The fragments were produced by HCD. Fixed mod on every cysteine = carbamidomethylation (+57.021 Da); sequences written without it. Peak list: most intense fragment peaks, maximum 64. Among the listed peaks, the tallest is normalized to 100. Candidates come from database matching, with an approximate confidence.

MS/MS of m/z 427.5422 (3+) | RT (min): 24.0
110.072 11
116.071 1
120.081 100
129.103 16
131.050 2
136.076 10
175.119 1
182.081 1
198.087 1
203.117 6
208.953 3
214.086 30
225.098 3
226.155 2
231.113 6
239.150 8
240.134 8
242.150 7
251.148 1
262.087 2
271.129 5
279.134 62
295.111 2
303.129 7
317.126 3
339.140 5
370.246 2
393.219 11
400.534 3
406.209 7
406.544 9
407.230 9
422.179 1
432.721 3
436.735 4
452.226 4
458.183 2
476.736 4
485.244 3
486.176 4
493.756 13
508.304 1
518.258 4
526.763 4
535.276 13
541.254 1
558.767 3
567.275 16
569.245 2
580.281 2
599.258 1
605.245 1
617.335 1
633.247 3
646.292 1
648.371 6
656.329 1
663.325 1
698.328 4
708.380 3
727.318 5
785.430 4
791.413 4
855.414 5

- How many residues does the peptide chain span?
  Residues: 10.

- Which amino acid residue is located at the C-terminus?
  Tyrosine, symbol Y.

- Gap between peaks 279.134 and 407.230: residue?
  The match is lysine (K): gap 128.096, residue mass 128.095.

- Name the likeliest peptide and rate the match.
  FM(ox)NSHLQKPY [0.99]

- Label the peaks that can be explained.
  [(182.081, "y1"), (279.134, "y2"), (407.230, "y3"), (648.371, "y5"), (785.430, "y6"), (393.219, "y6++"), (436.735, "y7++"), (493.756, "y8++"), (567.275, "y9++"), (295.111, "b2"), (633.247, "b5"), (317.126, "b5++"), (518.258, "y4-NH3"), (485.244, "y8-NH3++"), (535.276, "y9-CH4SO++"), (558.767, "y9-NH3++"), (231.113, "b2-CH4SO"), (569.245, "b5-CH4SO"), (406.209, "precursor-CH4SO+++"), (225.098, "internal SH"), (226.155, "internal KP"), (242.150, "internal LQ"), (251.148, "internal HL"), (262.087, "internal M(ox)N"), (339.140, "internal NSH"), (370.246, "internal LQK"), (452.226, "internal NSHL"), (486.176, "internal M(ox)NSH"), (110.072, "immonium H"), (120.081, "immonium F"), (136.076, "immonium Y"), (406.544, "precursor-CH4SO+++ 13C")]